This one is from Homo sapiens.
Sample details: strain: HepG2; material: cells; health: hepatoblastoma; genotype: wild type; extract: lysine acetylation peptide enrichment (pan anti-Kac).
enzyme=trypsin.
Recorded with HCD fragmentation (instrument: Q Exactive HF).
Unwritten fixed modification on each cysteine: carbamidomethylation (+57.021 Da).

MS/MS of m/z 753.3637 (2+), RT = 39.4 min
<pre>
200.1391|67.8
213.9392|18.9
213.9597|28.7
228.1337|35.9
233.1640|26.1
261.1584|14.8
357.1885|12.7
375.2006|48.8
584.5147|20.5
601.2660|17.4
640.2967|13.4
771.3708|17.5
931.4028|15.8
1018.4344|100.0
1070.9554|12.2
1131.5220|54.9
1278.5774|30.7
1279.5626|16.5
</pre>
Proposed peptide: NLFISCK[Acetyl]SSHDR (99%)
Molecular formula: C63H100N20O21S; Calculated mass: 1504.7093 Da; Precursor error: +2.4 ppm; Explained intensity: 80%; Cleavages seen: 6 of 11; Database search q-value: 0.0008; Source protein: Lamina-associated polypeptide 2, isoform alpha (TMPO, P42166); Location: 275-286; Neutral mass: 1504.713 Da; Stretches of unproven order: N1-L2, S8-R12
Ion assignments:
* 1018.4344 = y8+
* 200.1391 = a2+
* 1131.5220 = y9+
* 375.2006 = b3+
* 228.1337 = b2+
* 1278.5774 = y10+
* 233.1640 = internal LF-CO
* 771.3708 = y6+
* 601.2660 = y5+
* 931.4028 = y7+
* 261.1584 = internal LF
* 357.1885 = b3-H2O+